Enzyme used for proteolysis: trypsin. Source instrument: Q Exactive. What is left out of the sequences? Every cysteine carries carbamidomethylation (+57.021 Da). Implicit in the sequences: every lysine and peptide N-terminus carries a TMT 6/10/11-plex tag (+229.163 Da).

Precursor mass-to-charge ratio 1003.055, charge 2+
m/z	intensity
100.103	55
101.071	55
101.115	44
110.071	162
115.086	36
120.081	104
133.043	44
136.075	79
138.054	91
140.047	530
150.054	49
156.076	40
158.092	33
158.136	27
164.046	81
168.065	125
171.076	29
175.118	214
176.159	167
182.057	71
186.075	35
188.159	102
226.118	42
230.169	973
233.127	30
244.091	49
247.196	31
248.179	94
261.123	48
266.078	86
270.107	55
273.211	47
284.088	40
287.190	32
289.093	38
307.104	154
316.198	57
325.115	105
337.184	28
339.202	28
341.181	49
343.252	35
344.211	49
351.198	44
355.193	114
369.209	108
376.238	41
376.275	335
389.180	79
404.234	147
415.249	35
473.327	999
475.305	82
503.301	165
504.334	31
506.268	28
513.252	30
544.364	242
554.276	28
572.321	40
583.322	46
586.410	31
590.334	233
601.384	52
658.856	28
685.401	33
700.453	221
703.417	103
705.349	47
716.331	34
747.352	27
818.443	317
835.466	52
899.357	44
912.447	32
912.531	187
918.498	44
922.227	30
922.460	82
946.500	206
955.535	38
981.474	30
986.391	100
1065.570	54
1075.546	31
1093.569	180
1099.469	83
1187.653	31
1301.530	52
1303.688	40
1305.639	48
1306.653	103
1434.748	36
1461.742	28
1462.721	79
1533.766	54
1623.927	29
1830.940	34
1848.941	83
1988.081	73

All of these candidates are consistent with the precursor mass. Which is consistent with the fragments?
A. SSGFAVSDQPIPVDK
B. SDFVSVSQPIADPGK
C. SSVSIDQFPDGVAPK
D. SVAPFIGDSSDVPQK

Candidate C.

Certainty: almost certain
Ions assigned: 101.071 (imm. Q), 120.081 (imm. F), 230.169 (tag ion), 270.107 (int(PDG)), 376.238 (a2), 376.275 (y1), 404.234 (b2), 473.327 (y2), 475.305 (a3), 503.301 (b3), 544.364 (y3), 572.321 (b4-H2O), 590.334 (b4), 685.401 (b5-H2O), 700.453 (y5), 703.417 (b5), 818.443 (b6), 912.531 (y7), 946.500 (b7), 1065.570 (a8), 1093.569 (b8), 1187.653 (y9), 1305.639 (b10), 1461.742 (b12)